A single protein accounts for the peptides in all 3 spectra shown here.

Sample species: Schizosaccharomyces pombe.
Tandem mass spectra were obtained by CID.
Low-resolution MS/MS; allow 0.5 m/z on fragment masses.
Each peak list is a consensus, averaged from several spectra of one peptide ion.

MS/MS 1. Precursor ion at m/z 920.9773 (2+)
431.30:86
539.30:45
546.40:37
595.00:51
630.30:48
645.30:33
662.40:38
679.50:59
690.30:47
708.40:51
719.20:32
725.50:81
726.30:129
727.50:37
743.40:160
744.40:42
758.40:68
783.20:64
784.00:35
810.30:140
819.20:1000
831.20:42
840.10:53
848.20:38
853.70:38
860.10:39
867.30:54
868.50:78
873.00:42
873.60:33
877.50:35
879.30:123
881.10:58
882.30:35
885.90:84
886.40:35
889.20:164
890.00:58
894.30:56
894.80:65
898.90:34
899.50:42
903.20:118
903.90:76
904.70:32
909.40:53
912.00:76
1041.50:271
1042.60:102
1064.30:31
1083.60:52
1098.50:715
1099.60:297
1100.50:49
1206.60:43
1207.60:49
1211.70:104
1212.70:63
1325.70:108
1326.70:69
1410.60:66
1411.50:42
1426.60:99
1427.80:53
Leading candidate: GM[Oxidation]PLTNIGPADIVDGNLK
P(correct): 0.99
Peaks accounted for: 819.20 y16^2, 1098.50 y11, 1099.60 y11+i, 1041.50 y10, 743.40 b7, 726.30 b7-NH3, 879.30 b9-H2O, 1325.70 y13, 1211.70 y12, 1042.60 y10+i, 1426.60 y14, 431.30 y4, 725.50 b7-H2O, 1326.70 y13+i, 758.40 y7, 1410.60 b14, 783.20 b8-NH3, 1212.70 y12+i, 1083.60 b11, 630.30 b6, 744.40 b7+i, 1411.50 b14+i, 546.40 y5, 645.30 y6, 873.60 y8

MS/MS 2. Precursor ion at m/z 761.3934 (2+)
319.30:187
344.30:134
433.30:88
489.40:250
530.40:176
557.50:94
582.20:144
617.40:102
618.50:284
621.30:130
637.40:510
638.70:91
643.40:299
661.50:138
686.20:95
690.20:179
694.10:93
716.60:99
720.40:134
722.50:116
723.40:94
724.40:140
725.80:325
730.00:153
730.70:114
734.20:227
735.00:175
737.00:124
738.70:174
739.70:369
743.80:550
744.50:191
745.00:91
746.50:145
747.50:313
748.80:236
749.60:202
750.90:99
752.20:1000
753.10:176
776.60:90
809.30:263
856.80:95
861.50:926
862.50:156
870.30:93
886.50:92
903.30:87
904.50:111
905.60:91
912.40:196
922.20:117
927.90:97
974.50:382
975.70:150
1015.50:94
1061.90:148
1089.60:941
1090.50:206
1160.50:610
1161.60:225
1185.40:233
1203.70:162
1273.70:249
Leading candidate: FTIADINEEGLTAK
P(correct): 0.99
Peaks accounted for: 752.20 prec-H2O^2, 1089.60 y10, 861.50 y8, 1160.50 y11, 637.40 y12^2, 974.50 y9, 747.50 y7, 643.40 b6-H2O, 618.50 y6, 489.40 y5, 1273.70 y12, 1161.60 y11+i, 319.30 y3, 530.40 b5-H2O, 1203.70 b11, 862.50 y8+i, 661.50 b6, 344.30 b3-H2O, 904.50 b8, 1015.50 b9-H2O, 886.50 b8-H2O, 433.30 b4

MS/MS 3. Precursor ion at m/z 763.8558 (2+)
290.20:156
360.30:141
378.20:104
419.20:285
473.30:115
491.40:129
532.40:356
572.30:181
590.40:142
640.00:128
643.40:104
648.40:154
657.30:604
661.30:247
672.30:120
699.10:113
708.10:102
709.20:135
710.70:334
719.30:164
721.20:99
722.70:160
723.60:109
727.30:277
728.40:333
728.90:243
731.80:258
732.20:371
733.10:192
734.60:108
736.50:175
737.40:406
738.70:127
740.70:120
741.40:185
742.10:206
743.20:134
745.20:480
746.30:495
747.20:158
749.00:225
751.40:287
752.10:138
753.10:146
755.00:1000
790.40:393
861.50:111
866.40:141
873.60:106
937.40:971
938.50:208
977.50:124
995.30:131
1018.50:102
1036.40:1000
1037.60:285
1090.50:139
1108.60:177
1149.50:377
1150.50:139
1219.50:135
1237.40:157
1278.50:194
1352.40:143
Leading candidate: FTEIVM[Oxidation]EELEDR
P(correct): 0.99
Peaks accounted for: 1036.40 y8, 755.00 prec-H2O^2, 937.40 y7, 737.40 b6, 790.40 y6, 1149.50 y9, 532.40 y4, 419.20 y3, 1037.60 y8+i, 661.30 y5, 938.50 y7+i, 1278.50 y10, 572.30 b5-H2O, 1108.60 b9, 719.30 b6-H2O, 290.20 y2, 590.40 b5, 866.40 b7, 1150.50 y9+i, 1090.50 b9-H2O, 1219.50 b10-H2O, 995.30 b8, 491.40 b4, 640.00 y10^2, 977.50 b8-H2O, 473.30 b4-H2O, 378.20 b3, 1018.50 y8-H2O

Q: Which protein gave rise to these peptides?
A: Alpha-actinin-like protein 1 (ain1, O13728).

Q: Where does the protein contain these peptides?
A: GMPLTNIGPADIVDGNLK (83-100), FTIADINEEGLTAK (113-126), FTEIVMEELEDR (544-555).

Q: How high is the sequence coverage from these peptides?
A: Covered residues: 44/621 (7%).